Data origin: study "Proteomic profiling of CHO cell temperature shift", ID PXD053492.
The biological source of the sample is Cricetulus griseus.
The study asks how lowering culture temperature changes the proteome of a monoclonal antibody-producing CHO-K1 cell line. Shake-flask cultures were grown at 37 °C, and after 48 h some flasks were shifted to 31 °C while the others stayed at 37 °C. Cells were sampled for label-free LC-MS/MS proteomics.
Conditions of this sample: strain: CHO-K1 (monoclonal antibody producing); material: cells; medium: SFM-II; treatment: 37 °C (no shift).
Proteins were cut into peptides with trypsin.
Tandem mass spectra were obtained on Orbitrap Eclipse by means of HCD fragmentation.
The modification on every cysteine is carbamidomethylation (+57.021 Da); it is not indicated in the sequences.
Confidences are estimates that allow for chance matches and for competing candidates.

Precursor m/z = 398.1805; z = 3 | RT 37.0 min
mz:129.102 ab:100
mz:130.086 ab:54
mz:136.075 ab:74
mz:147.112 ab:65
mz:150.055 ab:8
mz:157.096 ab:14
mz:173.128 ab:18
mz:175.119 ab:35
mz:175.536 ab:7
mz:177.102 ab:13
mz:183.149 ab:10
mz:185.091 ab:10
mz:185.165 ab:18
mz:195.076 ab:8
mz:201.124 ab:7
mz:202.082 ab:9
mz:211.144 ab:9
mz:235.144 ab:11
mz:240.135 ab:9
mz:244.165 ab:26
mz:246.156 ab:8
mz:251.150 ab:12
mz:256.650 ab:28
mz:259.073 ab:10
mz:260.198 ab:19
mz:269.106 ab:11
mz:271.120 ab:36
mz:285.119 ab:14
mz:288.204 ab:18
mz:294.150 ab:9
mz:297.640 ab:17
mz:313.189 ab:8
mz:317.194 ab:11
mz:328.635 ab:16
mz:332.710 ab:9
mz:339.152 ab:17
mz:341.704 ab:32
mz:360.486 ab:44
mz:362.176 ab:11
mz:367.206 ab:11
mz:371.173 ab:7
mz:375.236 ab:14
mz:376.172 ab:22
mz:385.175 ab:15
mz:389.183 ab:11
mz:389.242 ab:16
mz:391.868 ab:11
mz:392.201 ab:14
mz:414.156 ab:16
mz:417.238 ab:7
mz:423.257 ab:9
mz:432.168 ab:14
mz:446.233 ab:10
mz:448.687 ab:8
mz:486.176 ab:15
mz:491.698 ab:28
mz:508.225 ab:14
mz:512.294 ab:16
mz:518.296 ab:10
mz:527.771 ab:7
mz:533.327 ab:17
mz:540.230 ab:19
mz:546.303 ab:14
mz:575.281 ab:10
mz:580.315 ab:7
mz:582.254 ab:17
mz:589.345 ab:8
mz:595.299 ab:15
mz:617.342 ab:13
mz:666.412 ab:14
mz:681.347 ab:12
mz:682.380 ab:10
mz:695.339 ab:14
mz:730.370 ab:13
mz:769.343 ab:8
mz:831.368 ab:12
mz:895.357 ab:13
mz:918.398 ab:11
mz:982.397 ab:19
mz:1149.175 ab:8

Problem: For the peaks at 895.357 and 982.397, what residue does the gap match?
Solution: Observed difference: 87.040. Matching residue: serine (S). Residue mass: 87.032.

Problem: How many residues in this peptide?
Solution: 10 residues.

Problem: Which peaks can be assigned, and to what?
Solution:
* 147.112 = y1
* 294.150 = y2
* 297.640 = y4++
* 895.357 = y7
* 982.397 = y8
* 491.698 = y8++
* 540.230 = y9++
* 360.486 = y9+++
* 211.144 = b2
* 129.102 = y1-H2O
* 130.086 = y1-NH3
* 831.368 = y7-CH4SO
* 918.398 = y8-CH4SO
* 508.225 = y9-CH4SO++
* 183.149 = a2
* 136.075 = immonium Y

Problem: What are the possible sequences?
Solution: LPSGEDYHM[Oxidation]K (98%)
Probable second peptide in the scan: FRELAEEAAR, 3+, precursor 397.87. Ions: y1 175.119, y2 246.156, y3 317.194, y4 446.233, b4 546.303, y5 575.281, b5 617.342